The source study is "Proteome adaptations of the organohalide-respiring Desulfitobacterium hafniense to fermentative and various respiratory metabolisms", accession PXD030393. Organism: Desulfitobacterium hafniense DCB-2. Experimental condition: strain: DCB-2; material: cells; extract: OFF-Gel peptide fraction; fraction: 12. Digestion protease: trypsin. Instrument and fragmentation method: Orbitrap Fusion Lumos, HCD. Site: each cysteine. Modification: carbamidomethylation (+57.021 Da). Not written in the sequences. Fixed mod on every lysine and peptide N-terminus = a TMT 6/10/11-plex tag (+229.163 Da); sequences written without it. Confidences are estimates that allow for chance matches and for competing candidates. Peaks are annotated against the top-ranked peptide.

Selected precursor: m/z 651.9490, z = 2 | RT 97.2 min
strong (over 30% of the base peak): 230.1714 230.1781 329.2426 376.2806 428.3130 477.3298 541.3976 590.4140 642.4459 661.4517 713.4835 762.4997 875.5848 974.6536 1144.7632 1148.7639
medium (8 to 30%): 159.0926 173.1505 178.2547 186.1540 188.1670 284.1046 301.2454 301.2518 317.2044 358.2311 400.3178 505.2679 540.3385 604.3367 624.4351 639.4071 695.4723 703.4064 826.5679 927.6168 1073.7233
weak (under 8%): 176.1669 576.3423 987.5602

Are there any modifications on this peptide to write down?
No modification to report.

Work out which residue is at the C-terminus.
It is lysine (K).

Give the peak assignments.
376.2806: y1; 477.3298: y2; 590.4140: y3; 661.4517: y4; 762.4997: y5; 875.5848: y6; 974.6536: y7; 329.2426: b1; 428.3130: b2; 541.3976: b3; 642.4459: b4; 713.4835: b5; 826.5679: b6; 927.6168: b7; 624.4351: b4-H2O; 695.4723: b5-H2O; 301.2454: a1; 400.3178: a2; 230.1714: tag ion

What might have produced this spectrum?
{"VVLTALTK": 0.99}

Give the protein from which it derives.
60 kDa chaperonin (Dhaf_0716, B8FVZ4), residues 501 to 508.

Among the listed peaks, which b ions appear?
b1, b2, b3, b4, b5, b6 and b7.

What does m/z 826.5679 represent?
Peak m/z 826.5679 -> b6: the first 6 residues (VVLTAL), charge 1+.